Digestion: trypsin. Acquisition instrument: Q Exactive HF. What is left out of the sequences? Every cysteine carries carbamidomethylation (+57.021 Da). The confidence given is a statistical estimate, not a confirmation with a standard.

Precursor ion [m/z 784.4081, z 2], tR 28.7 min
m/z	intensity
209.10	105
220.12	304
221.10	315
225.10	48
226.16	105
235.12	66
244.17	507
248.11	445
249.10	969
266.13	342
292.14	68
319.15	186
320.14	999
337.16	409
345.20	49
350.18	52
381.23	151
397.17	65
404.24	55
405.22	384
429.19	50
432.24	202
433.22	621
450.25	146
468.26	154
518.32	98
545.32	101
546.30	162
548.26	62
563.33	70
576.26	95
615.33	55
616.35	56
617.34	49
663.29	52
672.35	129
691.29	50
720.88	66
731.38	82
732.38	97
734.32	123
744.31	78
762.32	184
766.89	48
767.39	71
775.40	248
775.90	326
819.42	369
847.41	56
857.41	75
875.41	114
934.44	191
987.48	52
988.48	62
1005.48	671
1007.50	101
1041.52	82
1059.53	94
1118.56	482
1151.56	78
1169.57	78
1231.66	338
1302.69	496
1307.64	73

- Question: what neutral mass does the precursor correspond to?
  Neutral mass = 2 × (m/z − 1.00728) = 1566.802 Da.

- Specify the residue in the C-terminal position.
  Lysine, K.

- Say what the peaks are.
  209.10 = internal HA | 225.10 = internal SH | 226.16 = y2-H2O | 235.12 = internal HP | 244.17 = y2 | 248.11 = b2-H2O | 249.10 = b2-NH3 | 266.13 = b2 | 319.15 = b3-H2O | 320.14 = b3-NH3 | 337.16 = b3 | 381.23 = y3 | 429.19 = internal GFSH | 432.24 = b4-H2O | 433.22 = b4-NH3 | 450.25 = b4 | 468.26 = y4 | 545.32 = b5-H2O | 546.30 = b5-NH3 | 563.33 = b5 | 615.33 = y5 | 616.35 = b6-H2O | 617.34 = b6-NH3 | 672.35 = y6 | 731.38 = b7-H2O | 775.40 = precursor-H2O^2 | 775.90 = precursor-H2O^2 iso1 | 819.42 = y7 | 934.44 = y8 | 987.48 = y9-H2O | 988.48 = y9-H2O iso1 | 1005.48 = y9 | 1118.56 = y10 | 1169.57 = b11-H2O | 1231.66 = y11 | 1302.69 = y12

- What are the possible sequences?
  QHALIADFGFSHPK
Probability: 99%